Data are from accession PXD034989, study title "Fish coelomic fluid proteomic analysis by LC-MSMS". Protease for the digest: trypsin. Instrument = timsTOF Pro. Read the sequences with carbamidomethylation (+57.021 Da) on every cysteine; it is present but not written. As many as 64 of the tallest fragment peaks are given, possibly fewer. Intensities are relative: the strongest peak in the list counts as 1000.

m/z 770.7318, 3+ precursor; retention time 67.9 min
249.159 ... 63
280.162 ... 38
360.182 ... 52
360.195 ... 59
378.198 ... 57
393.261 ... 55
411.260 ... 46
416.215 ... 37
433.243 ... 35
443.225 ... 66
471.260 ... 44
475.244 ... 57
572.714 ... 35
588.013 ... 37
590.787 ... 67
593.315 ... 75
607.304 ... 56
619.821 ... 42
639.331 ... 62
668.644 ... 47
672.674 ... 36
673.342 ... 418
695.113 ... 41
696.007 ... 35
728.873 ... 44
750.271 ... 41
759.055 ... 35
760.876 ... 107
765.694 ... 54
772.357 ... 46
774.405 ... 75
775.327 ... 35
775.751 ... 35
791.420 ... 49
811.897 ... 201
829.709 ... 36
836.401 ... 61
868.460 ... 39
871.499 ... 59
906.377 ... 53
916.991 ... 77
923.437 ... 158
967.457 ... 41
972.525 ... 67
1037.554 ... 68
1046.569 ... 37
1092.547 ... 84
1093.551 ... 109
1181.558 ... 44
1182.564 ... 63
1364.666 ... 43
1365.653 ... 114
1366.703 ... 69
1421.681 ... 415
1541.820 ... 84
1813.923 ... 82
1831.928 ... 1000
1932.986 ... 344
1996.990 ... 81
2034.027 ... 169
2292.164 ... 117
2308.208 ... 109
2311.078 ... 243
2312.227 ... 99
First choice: YLTTPITVGPSSGLSYPTHYR [almost certain, 99%]
Chemical formula: C106H160N26O32 | Calculated mass: 2309.1692 Da | Precursor error: +1.9 ppm | Intensity explained: 53% | Bond coverage: 12 of 20 | Measured neutral mass: 2309.174 Da
Marked peaks:
249.159 ... 63 = a2
280.162 ... 38 = unassigned
360.182 ... 52 = unassigned
360.195 ... 59 = b3-H2O
378.198 ... 57 = b3
393.261 ... 55 = unassigned
411.260 ... 46 = int. PITV
416.215 ... 37 = unassigned
433.243 ... 35 = unassigned
443.225 ... 66 = unassigned
471.260 ... 44 = unassigned
475.244 ... 57 = y3
572.714 ... 35 = unassigned
588.013 ... 37 = unassigned
590.787 ... 67 = y10²⁺
593.315 ... 75 = unassigned
607.304 ... 56 = unassigned
619.821 ... 42 = unassigned
639.331 ... 62 = unassigned
668.644 ... 47 = unassigned
672.674 ... 36 = unassigned
673.342 ... 418 = y5
695.113 ... 41 = unassigned
696.007 ... 35 = unassigned
728.873 ... 44 = unassigned
750.271 ... 41 = unassigned
759.055 ... 35 = unassigned
760.876 ... 107 = y14²⁺
765.694 ... 54 = unassigned
772.357 ... 46 = unassigned
774.405 ... 75 = unassigned
775.327 ... 35 = unassigned
775.751 ... 35 = unassigned
791.420 ... 49 = unassigned
811.897 ... 201 = unassigned
829.709 ... 36 = unassigned
836.401 ... 61 = y6
868.460 ... 39 = unassigned
871.499 ... 59 = b8-H2O
906.377 ... 53 = unassigned
916.991 ... 77 = unassigned
923.437 ... 158 = y7
967.457 ... 41 = unassigned
972.525 ... 67 = unassigned
1037.554 ... 68 = unassigned
1046.569 ... 37 = unassigned
1092.547 ... 84 = unassigned
1093.551 ... 109 = y9
1181.558 ... 44 = unassigned
1182.564 ... 63 = unassigned
1364.666 ... 43 = y12
1365.653 ... 114 = unassigned
1366.703 ... 69 = unassigned
1421.681 ... 415 = y13
1541.820 ... 84 = unassigned
1813.923 ... 82 = y17-H2O
1831.928 ... 1000 = y17
1932.986 ... 344 = y18
1996.990 ... 81 = unassigned
2034.027 ... 169 = y19
2292.164 ... 117 = unassigned
2308.208 ... 109 = unassigned
2311.078 ... 243 = unassigned
2312.227 ... 99 = unassigned